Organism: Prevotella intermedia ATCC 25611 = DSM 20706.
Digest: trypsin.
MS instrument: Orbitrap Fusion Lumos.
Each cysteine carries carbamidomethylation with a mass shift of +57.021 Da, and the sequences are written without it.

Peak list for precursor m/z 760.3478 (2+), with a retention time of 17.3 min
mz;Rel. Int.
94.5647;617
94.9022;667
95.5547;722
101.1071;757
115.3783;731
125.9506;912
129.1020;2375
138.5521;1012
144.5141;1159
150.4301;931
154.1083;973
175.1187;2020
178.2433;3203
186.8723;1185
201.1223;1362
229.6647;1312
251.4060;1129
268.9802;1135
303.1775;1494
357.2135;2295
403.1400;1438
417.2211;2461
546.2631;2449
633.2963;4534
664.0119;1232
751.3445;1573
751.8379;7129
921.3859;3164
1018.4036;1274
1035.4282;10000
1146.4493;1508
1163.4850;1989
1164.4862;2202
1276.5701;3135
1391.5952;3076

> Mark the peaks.
y8 (1035.4282), parent-17^2 (751.8379), y5 (633.2963), y7 (921.3859), y10 (1276.5701), y11 (1391.5952), y3 (417.2211), y4 (546.2631), b3 (357.2135), y9 M+1 (1164.4862), y1 (175.1187), y9 (1163.4850), parent-18^2 (751.3445), y9-17 (1146.4493), y2 (303.1775), int. QNC (403.1400), y8-17 (1018.4036), a1 (101.1071)

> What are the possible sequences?
KDLQNCQSENQR
How sure: almost certain

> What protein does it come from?
Uncharacterized protein (CTM46_03220, A0A2D3LJ10), residues 24 to 35 (other genes whose proteins hold it: 9).

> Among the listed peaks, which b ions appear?
b3.

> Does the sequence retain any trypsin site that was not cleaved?
Yes, 1; the enzyme did not cut after K1.

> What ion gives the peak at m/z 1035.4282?
That's y8 at m/z 1035.4282, in other words the last 8 residues (NCQSENQR), charge 1+.